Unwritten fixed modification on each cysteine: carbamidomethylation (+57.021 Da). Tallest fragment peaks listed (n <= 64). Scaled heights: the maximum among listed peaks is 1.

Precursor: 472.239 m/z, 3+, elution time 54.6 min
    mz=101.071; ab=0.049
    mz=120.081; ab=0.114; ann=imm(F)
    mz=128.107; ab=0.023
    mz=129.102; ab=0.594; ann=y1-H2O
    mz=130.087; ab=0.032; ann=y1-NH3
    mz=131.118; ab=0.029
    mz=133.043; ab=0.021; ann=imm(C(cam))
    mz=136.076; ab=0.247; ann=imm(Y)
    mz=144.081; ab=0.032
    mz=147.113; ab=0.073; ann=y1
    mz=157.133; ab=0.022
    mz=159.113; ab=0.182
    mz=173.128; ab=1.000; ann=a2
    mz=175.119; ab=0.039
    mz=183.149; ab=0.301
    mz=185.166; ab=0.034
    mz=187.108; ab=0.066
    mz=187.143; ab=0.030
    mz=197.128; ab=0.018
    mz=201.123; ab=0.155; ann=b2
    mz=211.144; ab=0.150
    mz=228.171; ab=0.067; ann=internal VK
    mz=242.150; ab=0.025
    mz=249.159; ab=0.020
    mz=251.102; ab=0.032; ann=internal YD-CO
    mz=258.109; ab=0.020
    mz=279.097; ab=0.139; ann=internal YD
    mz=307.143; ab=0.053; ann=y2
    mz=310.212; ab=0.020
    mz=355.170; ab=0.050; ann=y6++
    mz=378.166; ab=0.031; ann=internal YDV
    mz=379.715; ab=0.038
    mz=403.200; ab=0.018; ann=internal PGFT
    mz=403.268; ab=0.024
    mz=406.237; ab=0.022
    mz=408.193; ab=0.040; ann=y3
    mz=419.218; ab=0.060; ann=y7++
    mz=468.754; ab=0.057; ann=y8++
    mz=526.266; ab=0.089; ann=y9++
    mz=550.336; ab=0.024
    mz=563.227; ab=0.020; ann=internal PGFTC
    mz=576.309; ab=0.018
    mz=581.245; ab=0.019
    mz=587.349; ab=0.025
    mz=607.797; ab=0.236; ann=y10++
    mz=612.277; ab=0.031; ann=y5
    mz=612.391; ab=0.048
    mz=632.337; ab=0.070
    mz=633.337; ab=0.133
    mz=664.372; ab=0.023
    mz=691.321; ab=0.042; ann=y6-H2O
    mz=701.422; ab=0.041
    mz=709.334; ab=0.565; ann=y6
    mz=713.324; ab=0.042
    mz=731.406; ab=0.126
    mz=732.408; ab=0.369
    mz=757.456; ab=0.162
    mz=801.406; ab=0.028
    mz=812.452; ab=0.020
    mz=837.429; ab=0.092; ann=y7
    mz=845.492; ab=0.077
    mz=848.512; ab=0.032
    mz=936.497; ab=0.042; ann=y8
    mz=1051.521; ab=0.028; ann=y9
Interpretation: SLYDVKPGFTCK
Match probability: 99%
Modified residues: only the fixed ones; Chemical formula: C64H99N15O19S; Theoretical neutral mass: 1413.6962 Da; Bond coverage: 9 of 11; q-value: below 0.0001; Observed mass: 1413.695 Da; Order not fixed by the main ion series: S1-L2, G8-F9

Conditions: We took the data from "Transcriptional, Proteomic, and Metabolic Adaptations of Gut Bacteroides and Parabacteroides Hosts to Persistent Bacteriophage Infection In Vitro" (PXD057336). Cleavage enzyme: trypsin. Mass spectrometer Orbitrap Exploris 480, fragmentation HCD.